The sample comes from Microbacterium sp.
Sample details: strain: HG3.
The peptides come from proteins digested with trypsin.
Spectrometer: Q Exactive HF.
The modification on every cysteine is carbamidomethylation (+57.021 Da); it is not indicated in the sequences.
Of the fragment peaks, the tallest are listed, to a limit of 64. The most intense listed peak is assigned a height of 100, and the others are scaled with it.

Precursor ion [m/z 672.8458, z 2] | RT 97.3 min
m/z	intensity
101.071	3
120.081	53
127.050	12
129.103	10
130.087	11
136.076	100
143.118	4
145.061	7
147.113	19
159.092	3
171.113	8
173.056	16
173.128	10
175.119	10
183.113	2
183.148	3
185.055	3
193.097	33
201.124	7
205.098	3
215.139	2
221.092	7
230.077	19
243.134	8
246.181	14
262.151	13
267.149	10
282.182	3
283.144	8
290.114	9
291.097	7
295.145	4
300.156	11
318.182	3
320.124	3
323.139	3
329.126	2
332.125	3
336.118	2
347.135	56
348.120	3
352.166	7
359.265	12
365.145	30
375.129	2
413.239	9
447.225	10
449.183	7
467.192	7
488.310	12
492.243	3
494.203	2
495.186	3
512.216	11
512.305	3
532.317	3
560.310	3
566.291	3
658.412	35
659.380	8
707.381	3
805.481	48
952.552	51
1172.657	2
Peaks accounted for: F immonium = 120.081, y1-H2O = 129.103, y1-NH3 = 130.087, Y immonium = 136.076, internal-GI-CO = 143.118, a2 = 145.061, y1 = 147.113, internal-GI = 171.113, b2 = 173.056, internal-GY-CO = 193.097, internal-FG = 205.098, internal-IE-CO = 215.139, internal-GY = 221.092, b3 = 230.077, internal-IE = 243.134, y2 = 246.181, internal-FF-CO = 267.149, internal-FF = 295.145, internal-GIE = 300.156, internal-FGI = 318.182, internal-DGY = 336.118, internal-FFG = 352.166, y3 = 359.265, b4-H2O = 375.129, internal-GIEL = 413.239, internal-FGIE = 447.225, y4 = 488.310, y6 = 658.412, y7 = 805.481, y8 = 952.552
Rank 1: GDGYFFGIELVK
Posterior probability: 99%
Other candidates: n/a
Mods: none
Formula: C65H93N13O18
Mass error: +0.7 ppm
Share of listed intensity explained: 68%
Backbone bonds with an ion: 9 of 11
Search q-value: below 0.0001
Measured neutral mass: 1343.677 Da
Residues the ladder does not order: G1-D2, G7-I8